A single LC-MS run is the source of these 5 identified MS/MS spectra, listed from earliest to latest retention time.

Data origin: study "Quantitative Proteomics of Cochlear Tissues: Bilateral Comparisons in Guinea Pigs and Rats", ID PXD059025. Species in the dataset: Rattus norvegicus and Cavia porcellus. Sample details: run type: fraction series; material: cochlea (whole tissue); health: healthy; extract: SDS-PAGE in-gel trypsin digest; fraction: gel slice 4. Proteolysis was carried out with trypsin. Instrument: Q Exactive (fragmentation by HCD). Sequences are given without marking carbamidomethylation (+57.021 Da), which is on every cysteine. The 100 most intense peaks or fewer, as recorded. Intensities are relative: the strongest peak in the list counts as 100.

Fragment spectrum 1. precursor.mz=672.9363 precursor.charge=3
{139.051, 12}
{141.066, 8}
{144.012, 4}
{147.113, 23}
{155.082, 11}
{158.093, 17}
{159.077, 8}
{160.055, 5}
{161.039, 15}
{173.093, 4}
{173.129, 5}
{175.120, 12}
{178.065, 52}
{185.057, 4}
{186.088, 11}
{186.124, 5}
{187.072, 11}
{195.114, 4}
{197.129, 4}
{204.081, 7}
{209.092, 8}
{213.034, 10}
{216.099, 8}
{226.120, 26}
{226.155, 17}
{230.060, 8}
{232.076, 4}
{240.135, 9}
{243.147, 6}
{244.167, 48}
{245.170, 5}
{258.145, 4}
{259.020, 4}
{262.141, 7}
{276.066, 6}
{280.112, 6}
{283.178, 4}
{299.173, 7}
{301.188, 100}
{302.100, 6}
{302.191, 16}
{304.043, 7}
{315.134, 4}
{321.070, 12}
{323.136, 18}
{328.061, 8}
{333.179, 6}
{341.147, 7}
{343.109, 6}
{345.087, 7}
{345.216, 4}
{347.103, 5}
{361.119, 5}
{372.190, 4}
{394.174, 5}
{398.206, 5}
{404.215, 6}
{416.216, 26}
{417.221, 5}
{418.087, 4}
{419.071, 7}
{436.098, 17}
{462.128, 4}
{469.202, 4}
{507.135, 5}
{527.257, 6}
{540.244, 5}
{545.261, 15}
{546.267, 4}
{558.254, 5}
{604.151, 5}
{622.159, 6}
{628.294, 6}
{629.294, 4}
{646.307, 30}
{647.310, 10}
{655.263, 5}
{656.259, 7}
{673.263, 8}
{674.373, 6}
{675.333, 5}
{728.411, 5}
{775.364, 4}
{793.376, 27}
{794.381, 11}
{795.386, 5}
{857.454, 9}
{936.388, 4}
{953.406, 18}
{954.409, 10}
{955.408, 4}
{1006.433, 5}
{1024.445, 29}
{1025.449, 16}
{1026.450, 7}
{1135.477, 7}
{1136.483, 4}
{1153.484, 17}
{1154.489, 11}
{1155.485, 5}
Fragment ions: 147.113 (y1) | 155.082 (int. GP) | 159.077 (int. DA-CO) | 187.072 (int. DA) | 204.081 (int. AC-CO) | 226.155 (y2-H2O) | 232.076 (int. AC) | 240.135 (int. KE-H2O) | 243.147 (int. NK) | 244.167 (y2) | 245.170 (y2 isotope) | 258.145 (int. KE) | 276.066 (int. CD) | 283.178 (y3-H2O) | 301.188 (y3) | 302.100 (int. DAD) | 302.191 (y3 isotope) | 321.070 (b2) | 343.109 (int. EAC-H2O) | 347.103 (int. CDA) | 361.119 (int. EAC) | 372.190 (int. NKE) | 398.206 (y4-H2O) | 416.216 (y4) | 417.221 (y4 isotope) | 418.087 (b3-H2O) | 436.098 (b3) | 462.128 (int. CDAD) | 507.135 (b4) | 545.261 (y5) | 546.267 (y5 isotope) | 604.151 (b5-H2O) | 622.159 (b5) | 628.294 (y6-H2O) | 629.294 (y6-H2O isotope) | 646.307 (y6) | 647.310 (y6 isotope) | 775.364 (y7-H2O) | 793.376 (y7) | 794.381 (y7 isotope) | 795.386 (y7 2nd isotope) | 936.388 (y8-NH3) | 953.406 (y8) | 954.409 (y8 isotope) | 955.408 (y8 2nd isotope) | 1006.433 (y9-H2O) | 1024.445 (y9) | 1025.449 (y9 isotope) | 1026.450 (y9 2nd isotope) | 1135.477 (y10-H2O) | 1136.483 (y10-H2O isotope) | 1153.484 (y10) | 1154.489 (y10 isotope) | 1155.485 (y10 2nd isotope)
Plausible peptides:
- CCDADNKEACFTEDGPK (confidence 0.99)
Mods: only the fixed ones | Formula: C79H121N23O33S3 | Precursor mass error: +10.5 ppm | Intensity explained: 62% | Order not shown by the fragments: N6-K7

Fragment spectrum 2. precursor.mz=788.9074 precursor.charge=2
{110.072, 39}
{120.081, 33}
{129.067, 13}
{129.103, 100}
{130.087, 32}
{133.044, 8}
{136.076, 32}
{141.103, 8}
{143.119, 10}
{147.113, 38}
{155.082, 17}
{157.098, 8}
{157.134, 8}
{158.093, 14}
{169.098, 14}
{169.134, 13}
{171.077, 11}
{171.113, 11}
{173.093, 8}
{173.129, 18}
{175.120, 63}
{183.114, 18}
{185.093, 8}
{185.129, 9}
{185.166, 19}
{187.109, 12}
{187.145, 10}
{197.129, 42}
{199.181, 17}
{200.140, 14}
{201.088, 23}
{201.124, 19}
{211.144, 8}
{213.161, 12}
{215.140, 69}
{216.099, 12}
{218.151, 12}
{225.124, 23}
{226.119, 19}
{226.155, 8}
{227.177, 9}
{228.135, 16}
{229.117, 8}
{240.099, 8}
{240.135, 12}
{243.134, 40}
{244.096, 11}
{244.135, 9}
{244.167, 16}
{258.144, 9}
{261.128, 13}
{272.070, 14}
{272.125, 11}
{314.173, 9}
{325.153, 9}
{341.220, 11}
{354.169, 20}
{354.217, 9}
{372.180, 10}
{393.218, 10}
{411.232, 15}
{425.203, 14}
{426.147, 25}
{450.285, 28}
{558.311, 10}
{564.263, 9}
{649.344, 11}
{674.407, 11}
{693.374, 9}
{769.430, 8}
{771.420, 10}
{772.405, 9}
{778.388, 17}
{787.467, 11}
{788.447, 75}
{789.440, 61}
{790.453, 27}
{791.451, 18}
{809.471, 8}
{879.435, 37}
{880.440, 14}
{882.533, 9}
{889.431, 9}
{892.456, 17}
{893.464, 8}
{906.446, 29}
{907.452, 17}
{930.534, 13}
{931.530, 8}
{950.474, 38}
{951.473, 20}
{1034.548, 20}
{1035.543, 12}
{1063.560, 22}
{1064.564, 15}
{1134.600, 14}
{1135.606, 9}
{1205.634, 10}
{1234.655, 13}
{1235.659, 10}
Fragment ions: 120.081 (imm(F)) | 158.093 (y1-NH3) | 175.120 (y1) | 215.140 (a2) | 225.124 (b2-H2O) | 243.134 (b2) | 244.135 (b2 isotope) | 272.125 (int. EAA) | 314.173 (int. LEA) | 354.169 (b3-H2O) | 372.180 (b3) | 425.203 (b4-H2O) | 450.285 (y3) | 693.374 (y5) | 879.435 (y7) | 880.440 (y7 isotope) | 950.474 (y8) | 951.473 (y8 isotope) | 1063.560 (y9) | 1064.564 (y9 isotope) | 1134.600 (y10) | 1135.606 (y10 isotope) | 1205.634 (y11)
Plausible peptides:
- ELEAALAGEQDKFR (confidence 0.99)
Mods: none | Formula: C68H109N19O24 | Precursor mass error: +6.9 ppm | Intensity explained: 29% | Order not shown by the fragments: E1-L2, G8-E9, Q10-D11, K12-F13

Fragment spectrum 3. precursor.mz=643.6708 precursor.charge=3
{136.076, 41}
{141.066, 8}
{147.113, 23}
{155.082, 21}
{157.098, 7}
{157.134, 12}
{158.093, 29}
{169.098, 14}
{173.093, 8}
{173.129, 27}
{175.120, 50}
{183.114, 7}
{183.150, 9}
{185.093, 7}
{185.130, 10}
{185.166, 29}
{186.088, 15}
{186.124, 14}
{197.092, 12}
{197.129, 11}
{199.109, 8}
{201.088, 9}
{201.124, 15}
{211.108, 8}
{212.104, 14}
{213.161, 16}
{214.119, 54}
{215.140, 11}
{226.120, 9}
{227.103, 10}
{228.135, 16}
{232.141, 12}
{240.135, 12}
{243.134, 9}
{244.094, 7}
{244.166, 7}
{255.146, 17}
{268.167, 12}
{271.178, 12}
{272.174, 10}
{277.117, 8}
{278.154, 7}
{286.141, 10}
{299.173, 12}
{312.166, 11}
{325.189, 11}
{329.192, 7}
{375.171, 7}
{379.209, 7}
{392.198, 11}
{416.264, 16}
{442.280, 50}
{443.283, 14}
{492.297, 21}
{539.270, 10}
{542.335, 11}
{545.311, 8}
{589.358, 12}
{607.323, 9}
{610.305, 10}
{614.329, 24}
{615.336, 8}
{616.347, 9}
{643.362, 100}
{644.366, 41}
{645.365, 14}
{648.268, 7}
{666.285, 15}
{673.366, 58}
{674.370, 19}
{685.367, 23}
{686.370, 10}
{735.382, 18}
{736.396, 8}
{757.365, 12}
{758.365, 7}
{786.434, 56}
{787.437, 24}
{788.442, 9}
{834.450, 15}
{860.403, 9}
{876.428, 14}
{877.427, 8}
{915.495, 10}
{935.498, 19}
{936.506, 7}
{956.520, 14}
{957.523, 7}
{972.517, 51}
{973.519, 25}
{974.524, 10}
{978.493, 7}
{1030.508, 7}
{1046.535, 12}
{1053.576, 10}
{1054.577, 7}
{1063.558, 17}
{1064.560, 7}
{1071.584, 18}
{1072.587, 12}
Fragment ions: 157.098 (a2) | 158.093 (y1-NH3) | 175.120 (y1) | 185.093 (b2) | 244.094 (int. AGD) | 255.146 (y2-NH3) | 268.167 (int. LPG) | 272.174 (y2) | 286.141 (int. GDI) | 312.166 (y3-NH3) | 329.192 (y3) | 442.280 (y4) | 443.283 (y4 isotope) | 614.329 (y6) | 615.336 (y6 isotope) | 666.285 (b6) | 685.367 (y7) | 686.370 (y7 isotope) | 876.428 (b8) | 877.427 (b8 isotope) | 956.520 (y10) | 957.523 (y10 isotope) | 1030.508 (b10) | 1053.576 (y11) | 1054.577 (y11 isotope)
Plausible peptides:
- SPQDHTPLPGITAGDIGPR (confidence 0.99)
Mods: none | Formula: C83H133N25O28 | Precursor mass error: +8.0 ppm | Intensity explained: 23% | Order not shown by the fragments: S1-P2, Q3-T6, P7-L8, I11-T12, G14-D15

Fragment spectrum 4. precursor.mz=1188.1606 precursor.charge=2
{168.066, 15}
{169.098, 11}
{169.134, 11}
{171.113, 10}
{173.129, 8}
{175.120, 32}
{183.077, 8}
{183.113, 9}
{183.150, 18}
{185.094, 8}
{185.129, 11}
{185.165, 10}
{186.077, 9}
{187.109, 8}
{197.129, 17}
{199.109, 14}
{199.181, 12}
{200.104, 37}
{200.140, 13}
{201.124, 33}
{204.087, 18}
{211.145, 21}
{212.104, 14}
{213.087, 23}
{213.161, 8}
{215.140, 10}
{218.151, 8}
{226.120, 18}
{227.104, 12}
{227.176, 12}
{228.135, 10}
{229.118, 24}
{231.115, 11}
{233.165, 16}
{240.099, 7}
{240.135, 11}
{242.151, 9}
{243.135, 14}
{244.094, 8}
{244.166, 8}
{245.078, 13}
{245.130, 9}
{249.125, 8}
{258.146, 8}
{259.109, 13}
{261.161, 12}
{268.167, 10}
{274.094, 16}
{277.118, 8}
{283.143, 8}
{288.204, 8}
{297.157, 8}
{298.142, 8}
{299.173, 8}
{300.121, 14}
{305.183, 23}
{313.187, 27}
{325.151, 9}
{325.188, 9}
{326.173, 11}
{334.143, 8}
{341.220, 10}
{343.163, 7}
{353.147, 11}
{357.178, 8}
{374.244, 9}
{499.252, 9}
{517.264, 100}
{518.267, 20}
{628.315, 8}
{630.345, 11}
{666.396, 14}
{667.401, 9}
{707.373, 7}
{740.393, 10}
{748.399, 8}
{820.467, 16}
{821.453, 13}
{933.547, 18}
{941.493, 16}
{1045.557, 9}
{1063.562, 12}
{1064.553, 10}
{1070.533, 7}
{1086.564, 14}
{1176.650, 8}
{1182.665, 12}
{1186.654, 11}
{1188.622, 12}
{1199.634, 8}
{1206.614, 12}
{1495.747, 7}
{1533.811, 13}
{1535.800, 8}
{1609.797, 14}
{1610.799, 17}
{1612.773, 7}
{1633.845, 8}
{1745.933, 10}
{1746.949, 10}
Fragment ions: 200.140 (y2-H2O) | 201.124 (a2) | 218.151 (y2) | 229.118 (b2) | 300.121 (int. PDS) | 305.183 (y3) | 326.173 (int. IPD) | 499.252 (y5-H2O) | 517.264 (y5) | 518.267 (y5 isotope) | 630.345 (y6) | 1045.557 (b10-H2O) | 1063.562 (b10) | 1086.564 (y10) | 1176.650 (b11) | 1199.634 (y11) | 1533.811 (b14) | 1745.933 (b16) | 1746.949 (b16 isotope)
Plausible peptides:
- DIVTNNGVIHLIDEVLIPDSAK (confidence 0.90)
Mods: none | Formula: C105H175N27O35 | Precursor mass error: +13.6 ppm | Intensity explained: 27% | Order not shown by the fragments: D1-I2, V3-H10, D13-E14, V15-L16, P18-D19, A21-K22

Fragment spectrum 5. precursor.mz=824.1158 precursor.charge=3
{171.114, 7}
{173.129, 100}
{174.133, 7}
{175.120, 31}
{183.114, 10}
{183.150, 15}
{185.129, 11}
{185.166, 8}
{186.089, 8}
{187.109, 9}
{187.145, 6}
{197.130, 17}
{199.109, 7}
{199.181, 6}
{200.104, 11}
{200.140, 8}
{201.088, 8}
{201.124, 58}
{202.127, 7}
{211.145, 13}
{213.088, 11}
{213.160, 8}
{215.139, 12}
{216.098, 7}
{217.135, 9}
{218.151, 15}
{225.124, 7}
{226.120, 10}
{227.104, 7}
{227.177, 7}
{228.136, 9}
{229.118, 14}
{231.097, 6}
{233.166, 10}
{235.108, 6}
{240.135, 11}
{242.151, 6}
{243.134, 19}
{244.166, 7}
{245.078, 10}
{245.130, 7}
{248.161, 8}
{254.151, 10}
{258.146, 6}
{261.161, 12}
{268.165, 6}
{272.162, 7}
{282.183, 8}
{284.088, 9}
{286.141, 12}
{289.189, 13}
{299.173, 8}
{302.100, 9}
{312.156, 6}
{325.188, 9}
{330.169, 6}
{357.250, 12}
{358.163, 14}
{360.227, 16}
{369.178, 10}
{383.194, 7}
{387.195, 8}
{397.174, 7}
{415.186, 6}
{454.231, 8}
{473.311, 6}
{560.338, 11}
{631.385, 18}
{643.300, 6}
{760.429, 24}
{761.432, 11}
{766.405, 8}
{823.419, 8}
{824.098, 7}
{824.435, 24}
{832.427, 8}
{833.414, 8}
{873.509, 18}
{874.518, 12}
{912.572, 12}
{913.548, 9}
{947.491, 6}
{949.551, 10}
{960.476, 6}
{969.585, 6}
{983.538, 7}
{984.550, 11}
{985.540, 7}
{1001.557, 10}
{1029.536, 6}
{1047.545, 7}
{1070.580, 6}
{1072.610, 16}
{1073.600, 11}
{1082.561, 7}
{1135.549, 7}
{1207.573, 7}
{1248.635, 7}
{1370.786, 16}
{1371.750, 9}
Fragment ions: 173.129 (a2) | 174.133 (a2 isotope) | 183.114 (b2-H2O) | 200.140 (y2-H2O) | 201.124 (b2) | 202.127 (b2 isotope) | 218.151 (y2) | 272.162 (y3-NH3) | 284.088 (int. EGD-H2O) | 286.141 (int. GDL) | 289.189 (y3) | 299.173 (int. GQI) | 302.100 (int. EGD) | 312.156 (b3-H2O) | 330.169 (b3) | 358.163 (int. DLE) | 360.227 (y4) | 369.178 (b4-H2O) | 387.195 (b4) | 415.186 (int. LEGD) | 473.311 (y5) | 560.338 (y6) | 631.385 (y7) | 760.429 (y8) | 761.432 (y8 isotope) | 873.509 (y9) | 874.518 (y9 isotope) | 947.491 (b18-NH3 2+) | 984.550 (y10-NH3) | 1001.557 (y10) | 1047.545 (b20-NH3 2+) | 1072.610 (y11) | 1082.561 (b21-H2O 2+) | 1370.786 (y14)
Plausible peptides:
- SLEGDLEDLKGQIAQLEASLAAAK (confidence 0.99)
Mods: none | Formula: C106H180N28O39 | Precursor mass error: +11.9 ppm | Intensity explained: 45% | Order not shown by the fragments: S1-L2, D5-K10, G11-I13, A23-K24